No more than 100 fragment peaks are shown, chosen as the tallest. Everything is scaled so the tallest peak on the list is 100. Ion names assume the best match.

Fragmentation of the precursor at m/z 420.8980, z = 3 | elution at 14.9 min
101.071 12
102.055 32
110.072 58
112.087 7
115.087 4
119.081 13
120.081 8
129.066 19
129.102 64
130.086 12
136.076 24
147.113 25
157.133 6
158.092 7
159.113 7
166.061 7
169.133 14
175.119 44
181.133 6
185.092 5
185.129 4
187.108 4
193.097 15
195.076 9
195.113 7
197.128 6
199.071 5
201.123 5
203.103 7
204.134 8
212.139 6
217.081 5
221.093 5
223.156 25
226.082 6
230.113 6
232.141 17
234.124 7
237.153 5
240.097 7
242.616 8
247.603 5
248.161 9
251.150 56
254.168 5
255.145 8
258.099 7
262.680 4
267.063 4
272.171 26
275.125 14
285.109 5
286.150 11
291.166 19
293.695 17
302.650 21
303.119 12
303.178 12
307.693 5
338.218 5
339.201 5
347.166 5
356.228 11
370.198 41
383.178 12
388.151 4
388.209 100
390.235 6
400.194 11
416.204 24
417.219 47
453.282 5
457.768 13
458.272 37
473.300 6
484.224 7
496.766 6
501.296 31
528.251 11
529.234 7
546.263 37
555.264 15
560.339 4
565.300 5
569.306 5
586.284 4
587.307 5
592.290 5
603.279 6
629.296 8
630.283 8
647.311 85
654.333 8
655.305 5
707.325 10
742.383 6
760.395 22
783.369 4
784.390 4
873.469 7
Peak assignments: 175.119 = y1+, 303.178 = y2+, 417.219 = y3+, 546.263 = y4+, 647.311 = y5+, 760.395 = y6+, 251.150 = b2+, 388.209 = b3+, 501.296 = b4+, 307.693 = b5++, 158.092 = y1-NH3+, 286.150 = y2-NH3+, 400.194 = y3-NH3+, 528.251 = y4-H2O+, 529.234 = y4-NH3+, 629.296 = y5-H2O+, 630.283 = y5-NH3+, 742.383 = y6-H2O+, 496.766 = y8-H2O++, 565.300 = y9-H2O++, 370.198 = b3-H2O+, 223.156 = a2+, 473.300 = a4+, 275.125 = int(HH), 101.071 = Imm-Q, 102.055 = Imm-E, 110.072 = Imm-H, 112.087 = Imm-R-NH3
Proposed peptides: {"LHHILTENQR": 0.99}
Elemental formula: C54H89N19O16
Error: -1.0 ppm
Share of listed intensity explained: 50%
Bond coverage: 8 of 9
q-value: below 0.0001
Order not fixed by the main ion series: L1-H2
Apparently also in the isolation window: KVQPVDSDVSGK/3 at m/z 420.23, with 147.113 = y1+, 204.134 = y2+, 291.166 = y3+, 356.228 = b3+, 390.235 = y4+, 453.282 = b4+, 592.290 = y6+, 707.325 = y7+

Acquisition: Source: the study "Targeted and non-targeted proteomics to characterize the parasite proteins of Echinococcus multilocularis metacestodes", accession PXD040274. Source organism: Echinococcus multilocularis. Sample conditions: material: metacestode vesicle tissue; method: nanoLC C18, Q Exactive, data-dependent label-free. Protein cleavage by trypsin. Dissociation method: HCD.